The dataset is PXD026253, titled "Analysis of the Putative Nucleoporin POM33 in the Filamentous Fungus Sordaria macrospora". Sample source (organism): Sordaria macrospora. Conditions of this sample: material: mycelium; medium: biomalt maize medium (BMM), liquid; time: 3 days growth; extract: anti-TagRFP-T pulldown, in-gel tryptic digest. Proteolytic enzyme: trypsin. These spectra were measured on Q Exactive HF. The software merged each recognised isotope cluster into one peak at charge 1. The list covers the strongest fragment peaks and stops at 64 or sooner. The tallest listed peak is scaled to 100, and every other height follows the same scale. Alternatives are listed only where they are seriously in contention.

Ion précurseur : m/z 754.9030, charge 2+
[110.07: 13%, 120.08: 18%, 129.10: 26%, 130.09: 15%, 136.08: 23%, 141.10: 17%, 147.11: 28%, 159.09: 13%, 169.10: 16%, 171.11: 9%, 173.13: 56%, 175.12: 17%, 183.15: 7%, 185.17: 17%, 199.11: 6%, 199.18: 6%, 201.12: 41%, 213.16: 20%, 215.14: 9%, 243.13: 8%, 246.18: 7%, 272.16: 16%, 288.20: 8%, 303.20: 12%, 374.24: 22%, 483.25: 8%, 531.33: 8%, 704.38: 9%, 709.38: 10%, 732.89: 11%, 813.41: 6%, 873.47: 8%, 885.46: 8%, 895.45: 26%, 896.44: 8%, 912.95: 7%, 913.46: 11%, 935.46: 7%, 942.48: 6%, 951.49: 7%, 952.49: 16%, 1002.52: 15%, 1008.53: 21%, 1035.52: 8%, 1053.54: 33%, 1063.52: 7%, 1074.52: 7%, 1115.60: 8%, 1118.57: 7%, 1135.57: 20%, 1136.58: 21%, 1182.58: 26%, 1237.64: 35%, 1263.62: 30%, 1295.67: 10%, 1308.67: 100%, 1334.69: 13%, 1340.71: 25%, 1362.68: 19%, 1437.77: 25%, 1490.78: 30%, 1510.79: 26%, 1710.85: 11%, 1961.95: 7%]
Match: TVATQLGEALEAGVK plus a sodium ion in place of a proton (+21.982 Da), site not determined
Match confidence: strong
Protein match: Linoleate diol synthase (SMACR_09193, A0A8S9A3N1) | Protein's organism: Sordaria macrospora
Peak identities:
129.10 y1-H2O
130.09 y1-NH3
147.11 y1
171.11 int VA
173.13 a2
201.12 b2
246.18 y2
272.16 b3
303.20 y3
374.24 y4
483.25 b5-H2O
704.38 y14++
709.38 y7
895.45 y9
1008.53 y10
1118.57 y11-H2O
1135.57 b11
1136.58 y11
1237.64 y12
1263.62 b13
1308.67 y13
1334.69 a14
1362.68 b14